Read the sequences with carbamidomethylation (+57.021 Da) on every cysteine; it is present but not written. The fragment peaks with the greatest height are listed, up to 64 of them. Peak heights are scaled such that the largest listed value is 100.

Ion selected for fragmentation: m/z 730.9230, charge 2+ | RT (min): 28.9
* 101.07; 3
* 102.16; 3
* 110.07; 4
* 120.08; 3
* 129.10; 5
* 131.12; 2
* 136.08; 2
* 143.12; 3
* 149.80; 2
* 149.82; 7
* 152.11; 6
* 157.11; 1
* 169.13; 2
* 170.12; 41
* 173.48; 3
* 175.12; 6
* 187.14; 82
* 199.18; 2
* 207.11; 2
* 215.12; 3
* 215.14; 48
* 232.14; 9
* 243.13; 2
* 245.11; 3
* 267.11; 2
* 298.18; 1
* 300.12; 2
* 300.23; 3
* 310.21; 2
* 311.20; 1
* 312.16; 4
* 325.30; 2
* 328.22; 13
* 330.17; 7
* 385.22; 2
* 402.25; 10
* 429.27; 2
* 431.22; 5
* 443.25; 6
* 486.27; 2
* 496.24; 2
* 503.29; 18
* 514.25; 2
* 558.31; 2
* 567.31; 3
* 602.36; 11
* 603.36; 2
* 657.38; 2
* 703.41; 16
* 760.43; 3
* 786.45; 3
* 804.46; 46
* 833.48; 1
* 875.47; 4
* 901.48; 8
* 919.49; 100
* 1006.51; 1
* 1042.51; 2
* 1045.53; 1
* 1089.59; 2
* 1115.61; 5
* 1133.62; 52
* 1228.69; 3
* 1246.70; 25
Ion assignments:
157.11 → y1-H2O
175.12 → y1
187.14 → a2
215.12 → y2-NH3
215.14 → b2
232.14 → y2
300.23 → a3
310.21 → b3-H2O
328.22 → b3
330.17 → K(+86.04)D internal
385.22 → y4-NH3
402.25 → y4
431.22 → K(+86.04)DT internal
443.25 → LK(+86.04)D internal
486.27 → y5-NH3
503.29 → y5
558.31 → y10-H2O 2+
567.31 → y10 2+
602.36 → y6
703.41 → y7
786.45 → y8-H2O
804.46 → y8
901.48 → y9-H2O
919.49 → y9
1115.61 → y10-H2O
1133.62 → y10
1228.69 → y11-H2O
1246.70 → y11
Leading candidate: TLLK(+86.04)DTTVTGLGR, probability 90%
Monoisotopic mass: 1459.8246 Da; Explained intensity: 79%; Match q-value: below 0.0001; Protein: Trifunctional enzyme subunit alpha, mitochondrial (Hadha, Q8BMS1); Residues: 387-399; Observed mass: 1459.831 Da

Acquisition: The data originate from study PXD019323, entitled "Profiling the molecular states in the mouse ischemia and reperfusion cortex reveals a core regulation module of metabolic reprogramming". Sampled organism(s): Mus musculus. Proteolysis was carried out with trypsin. How were the spectra acquired? On Q Exactive Plus, using HCD.